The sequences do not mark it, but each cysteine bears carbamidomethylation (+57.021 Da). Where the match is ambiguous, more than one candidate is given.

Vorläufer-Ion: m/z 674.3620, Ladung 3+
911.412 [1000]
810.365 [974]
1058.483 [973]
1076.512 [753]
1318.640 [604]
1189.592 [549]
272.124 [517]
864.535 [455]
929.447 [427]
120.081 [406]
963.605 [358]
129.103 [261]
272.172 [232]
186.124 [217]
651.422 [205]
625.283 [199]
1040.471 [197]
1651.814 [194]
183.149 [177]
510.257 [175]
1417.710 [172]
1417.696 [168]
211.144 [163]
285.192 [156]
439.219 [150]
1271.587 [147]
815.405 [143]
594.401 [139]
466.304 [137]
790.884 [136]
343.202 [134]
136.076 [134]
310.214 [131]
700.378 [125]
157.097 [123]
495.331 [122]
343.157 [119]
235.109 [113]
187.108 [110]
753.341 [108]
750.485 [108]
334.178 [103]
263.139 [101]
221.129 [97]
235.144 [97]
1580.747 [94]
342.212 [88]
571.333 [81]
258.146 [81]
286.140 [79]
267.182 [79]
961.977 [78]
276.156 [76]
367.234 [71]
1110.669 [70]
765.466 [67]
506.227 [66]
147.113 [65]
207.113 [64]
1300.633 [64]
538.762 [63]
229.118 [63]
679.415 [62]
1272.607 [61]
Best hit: GKVPIVGVGGVFTGQDAYEK [firm]
Molecular formula: C92H145N23O28; Theoretical neutral mass: 2020.0629 Da; Precursor error: +0.6 ppm; Backbone bonds with an ion: 16 of 19; Species: Trichoplusia ni; Precursor neutral mass: 2020.064 Da; Stretches of unproven order: G1-K2, P4-I5
Peak assignments:
911.412 [1000] <y8>
810.365 [974] <y7>
1058.483 [973] <y9>
1076.512 [753] <unassigned>
1318.640 [604] <unassigned>
1189.592 [549] <unassigned>
272.124 [517] <unassigned>
864.535 [455] <b10>
929.447 [427] <unassigned>
120.081 [406] <imm(F)>
963.605 [358] <b11>
129.103 [261] <y1-H2O>
272.172 [232] <unassigned>
186.124 [217] <b2>
651.422 [205] <b7>
625.283 [199] <y5>
1040.471 [197] <y9-H2O>
1651.814 [194] <unassigned>
183.149 [177] <int(PI-CO)>
510.257 [175] <y4>
1417.710 [172] <unassigned>
1417.696 [168] <unassigned>
211.144 [163] <int(PI)>
285.192 [156] <b3>
439.219 [150] <y3>
1271.587 [147] <y12>
815.405 [143] <unassigned>
594.401 [139] <b6>
466.304 [137] <int(PIVGV)>
790.884 [136] <unassigned>
343.202 [134] <unassigned>
136.076 [134] <imm(Y)>
310.214 [131] <int(VPI)>
700.378 [125] <unassigned>
157.097 [123] <int(VG)>
495.331 [122] <b5>
343.157 [119] <unassigned>
235.109 [113] <int(AY)>
187.108 [110] <unassigned>
753.341 [108] <y6>
750.485 [108] <b8>
334.178 [103] <unassigned>
263.139 [101] <unassigned>
221.129 [97] <unassigned>
235.144 [97] <unassigned>
1580.747 [94] <unassigned>
342.212 [88] <unassigned>
571.333 [81] <unassigned>
258.146 [81] <y2-H2O>
286.140 [79] <unassigned>
267.182 [79] <b3-H2O>
961.977 [78] <unassigned>
276.156 [76] <y2>
367.234 [71] <b8-NH3^2+>
1110.669 [70] <b12>
765.466 [67] <unassigned>
506.227 [66] <unassigned>
147.113 [65] <y1>
207.113 [64] <int(AY-CO)>
1300.633 [64] <unassigned>
538.762 [63] <unassigned>
229.118 [63] <unassigned>
679.415 [62] <unassigned>
1272.607 [61] <unassigned>

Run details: Species in the dataset: Spodoptera frugiperda and Trichoplusia ni. Recorded for this sample: strain: High Five; material: cells; extract: tryptic peptides, high pH reversed-phase prefractionated; method: MaxQuant Andromeda peak list, HCD FTMS. Digestion of the proteins employed trypsin. Multiply charged fragments may be listed at their singly charged m/z, since the data were charge-deconvoluted.